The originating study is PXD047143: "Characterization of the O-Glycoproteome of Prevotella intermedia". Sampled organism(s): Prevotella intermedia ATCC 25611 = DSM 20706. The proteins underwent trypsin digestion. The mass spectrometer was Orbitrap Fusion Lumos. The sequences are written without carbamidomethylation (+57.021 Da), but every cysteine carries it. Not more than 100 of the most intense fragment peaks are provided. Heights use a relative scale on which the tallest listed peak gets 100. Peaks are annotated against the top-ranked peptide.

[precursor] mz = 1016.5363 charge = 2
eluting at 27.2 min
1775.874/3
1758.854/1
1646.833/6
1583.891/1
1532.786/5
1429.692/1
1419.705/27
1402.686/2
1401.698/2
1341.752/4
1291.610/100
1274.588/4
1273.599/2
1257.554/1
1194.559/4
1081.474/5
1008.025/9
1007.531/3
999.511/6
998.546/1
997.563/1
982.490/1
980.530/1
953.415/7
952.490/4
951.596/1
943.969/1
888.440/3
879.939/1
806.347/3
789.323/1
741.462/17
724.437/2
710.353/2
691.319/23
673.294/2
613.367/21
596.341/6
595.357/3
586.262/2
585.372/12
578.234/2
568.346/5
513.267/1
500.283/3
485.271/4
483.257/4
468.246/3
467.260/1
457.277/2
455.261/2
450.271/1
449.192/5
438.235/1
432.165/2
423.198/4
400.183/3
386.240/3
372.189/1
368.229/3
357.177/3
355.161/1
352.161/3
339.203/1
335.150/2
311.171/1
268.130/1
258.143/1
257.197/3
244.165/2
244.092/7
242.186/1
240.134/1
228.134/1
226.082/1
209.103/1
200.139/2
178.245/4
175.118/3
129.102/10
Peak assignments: 175.118 -> y1, 335.150 -> y2, 449.192 -> y3, 578.234 -> y4, 691.319 -> y5, 806.347 -> y6, 953.415 -> y7, 1081.474 -> y8, 1194.559 -> y9, 1291.610 -> y10, 1419.705 -> y11, 710.353 -> y11²⁺, 1532.786 -> y12, 1646.833 -> y13, 1775.874 -> y14, 888.440 -> y14²⁺, 952.490 -> y15²⁺, 257.197 -> b2, 386.240 -> b3, 500.283 -> b4, 613.367 -> b5, 741.462 -> b6, 951.596 -> b8, 1341.752 -> b11, 1583.891 -> b13, 432.165 -> y3-NH3, 789.323 -> y6-NH3, 1273.599 -> y10-H2O, 1274.588 -> y10-NH3, 1401.698 -> y11-H2O, 1402.686 -> y11-NH3, 1758.854 -> y14-NH3, 943.969 -> y15-NH3²⁺, 368.229 -> b3-H2O, 483.257 -> b4-NH3, 595.357 -> b5-H2O, 596.341 -> b5-NH3, 724.437 -> b6-NH3, 585.372 -> a5, 1007.531 -> p-H2O²⁺, 1008.025 -> p-NH3²⁺, 200.139 -> internal NI-CO, 226.082 -> internal EN-H2O, 228.134 -> internal NI, 240.134 -> internal KE-H2O, 242.186 -> internal IK, 244.092 -> internal EN, 258.143 -> internal KE, 339.203 -> internal PLQ, 357.177 -> internal ENI, 372.189 -> internal KEN, 485.271 -> internal KENI
Top hit: KKENIKPLQFDLENCR
ID confidence: 99%
Modified residues: only the fixed ones
Elemental formula: C88H146N26O27S
Order taken from the database: none